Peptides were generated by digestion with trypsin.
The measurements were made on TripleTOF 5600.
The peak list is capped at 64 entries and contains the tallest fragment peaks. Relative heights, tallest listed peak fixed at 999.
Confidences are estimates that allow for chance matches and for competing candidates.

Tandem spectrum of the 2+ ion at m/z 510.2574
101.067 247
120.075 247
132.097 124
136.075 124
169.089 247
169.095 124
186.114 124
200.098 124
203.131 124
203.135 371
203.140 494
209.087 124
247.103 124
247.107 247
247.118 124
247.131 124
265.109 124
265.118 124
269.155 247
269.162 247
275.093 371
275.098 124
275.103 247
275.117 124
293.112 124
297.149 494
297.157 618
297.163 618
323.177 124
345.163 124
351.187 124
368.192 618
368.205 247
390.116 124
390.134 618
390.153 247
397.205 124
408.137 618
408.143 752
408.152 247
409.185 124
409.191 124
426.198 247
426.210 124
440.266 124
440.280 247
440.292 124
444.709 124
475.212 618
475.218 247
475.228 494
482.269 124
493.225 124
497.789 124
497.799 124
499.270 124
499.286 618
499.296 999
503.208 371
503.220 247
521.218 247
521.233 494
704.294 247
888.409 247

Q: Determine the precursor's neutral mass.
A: First m/z − 1.00728, then × 2: 1018.500 Da.

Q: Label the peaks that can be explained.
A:
ion	m/z
immonium Y	136.075
y2	203.140
a2	265.118
b2-H2O	275.103
b2	293.112
int PAQ	297.157
int PAQA	368.192
b3-H2O	390.134
int DIPA	397.205
b3	408.143
y5-NH3	482.269
a4	493.225
y5	499.286
b4-H2O	503.208
b4	521.218
b8	888.409

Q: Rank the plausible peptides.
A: EYDIPAQAL
Reliability: confident, 98%

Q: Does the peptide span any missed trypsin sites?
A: No, none.

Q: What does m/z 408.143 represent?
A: m/z 408.143: b3, the first 3 residues (EYD), charge 1+.

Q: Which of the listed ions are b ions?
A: b2, b3, b4 and b8.